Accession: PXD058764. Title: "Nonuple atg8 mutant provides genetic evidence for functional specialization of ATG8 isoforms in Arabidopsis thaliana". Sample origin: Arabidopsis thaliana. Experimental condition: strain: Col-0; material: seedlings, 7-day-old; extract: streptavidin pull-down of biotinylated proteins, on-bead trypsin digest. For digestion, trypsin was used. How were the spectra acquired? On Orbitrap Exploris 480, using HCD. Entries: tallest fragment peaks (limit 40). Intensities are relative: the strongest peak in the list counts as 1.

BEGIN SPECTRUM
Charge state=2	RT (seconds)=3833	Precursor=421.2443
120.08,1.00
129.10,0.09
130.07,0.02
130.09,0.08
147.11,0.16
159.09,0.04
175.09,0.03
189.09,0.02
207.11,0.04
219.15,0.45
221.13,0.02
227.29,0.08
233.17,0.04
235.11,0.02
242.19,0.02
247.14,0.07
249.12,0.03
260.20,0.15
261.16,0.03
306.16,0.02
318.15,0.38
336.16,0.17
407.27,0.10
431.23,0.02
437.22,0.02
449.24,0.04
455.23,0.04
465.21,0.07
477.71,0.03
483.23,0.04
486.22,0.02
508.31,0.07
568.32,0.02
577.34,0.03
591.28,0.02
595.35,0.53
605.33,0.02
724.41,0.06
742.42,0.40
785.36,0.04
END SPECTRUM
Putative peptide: VFSTFIK
Chance of being right: 99%
Mods: none
Monoisotopic mass: 840.4745 Da
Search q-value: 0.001
Precursor neutral mass: 840.474 Da
Order not shown by the fragments: none
Assignments:
* 120.08 = imm F
* 129.10 = y1-H2O
* 130.09 = y1-NH3
* 147.11 = y1
* 189.09 = int. ST
* 207.11 = int. FS-CO
* 219.15 = a2
* 221.13 = int. TF-CO
* 233.17 = int. FI-CO
* 235.11 = int. FS
* 242.19 = y2-H2O
* 247.14 = b2
* 249.12 = int. TF
* 260.20 = y2
* 261.16 = int. FI
* 318.15 = int. FST-H2O
* 336.16 = int. FST
* 407.27 = y3
* 449.24 = int. STFI
* 483.23 = int. FSTF
* 508.31 = y4
* 577.34 = y5-H2O
* 595.35 = y5
* 724.41 = y6-H2O
* 742.42 = y6